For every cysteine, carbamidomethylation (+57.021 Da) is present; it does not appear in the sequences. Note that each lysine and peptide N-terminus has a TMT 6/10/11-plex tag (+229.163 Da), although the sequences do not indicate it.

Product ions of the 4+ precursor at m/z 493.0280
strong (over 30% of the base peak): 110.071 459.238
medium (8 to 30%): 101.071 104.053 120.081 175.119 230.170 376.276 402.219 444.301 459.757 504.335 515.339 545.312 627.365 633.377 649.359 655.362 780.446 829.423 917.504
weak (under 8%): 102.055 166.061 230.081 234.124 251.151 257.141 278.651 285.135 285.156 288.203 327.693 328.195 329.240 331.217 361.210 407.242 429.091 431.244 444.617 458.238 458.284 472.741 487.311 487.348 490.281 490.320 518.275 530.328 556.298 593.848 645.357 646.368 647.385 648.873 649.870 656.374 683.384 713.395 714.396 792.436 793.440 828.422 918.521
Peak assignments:
101.071 Q immonium
102.055 E immonium
110.071 H immonium
120.081 F immonium
230.170 intact tag
251.151 int IH
257.141 int HF-CO
285.135 int HF
285.156 int VQG
376.276 y1
402.219 b2
407.242 int GVIH
431.244 a3
459.238 b3
487.311 y2-NH3
504.335 y2
556.298 b4
593.848 y8²⁺
627.365 a5
633.377 y3
648.873 y9-H2O²⁺
649.359 y9-NH3²⁺
655.362 b5
780.446 y4
917.504 y5
Peptide call: GDGPVQGVIHFEQK
Match probability: 99%
Alternative assignments: none in contention
Elemental formula: C83[13C]8H143N21[15N]2O25; Mass error: -0.3 ppm; Intensity explained: 61%; Cleavages seen: 10 of 13; Observed mass: 1968.083 Da; Residues whose order the peaks leave open: G1-D2, G7-I9

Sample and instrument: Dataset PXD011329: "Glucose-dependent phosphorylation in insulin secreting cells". The sample was obtained from Rattus norvegicus. Experimental condition: strain: INS-1E; material: cell lysate; medium: Krebs-Ringer bicarbonate HEPES buffer; multiplexed conditions: high glucose 16.7 mM and low glucose 2.5 mM at 5, 30 and 60 min. Digestion protease: trypsin. Acquisition was done on LTQ Orbitrap Elite.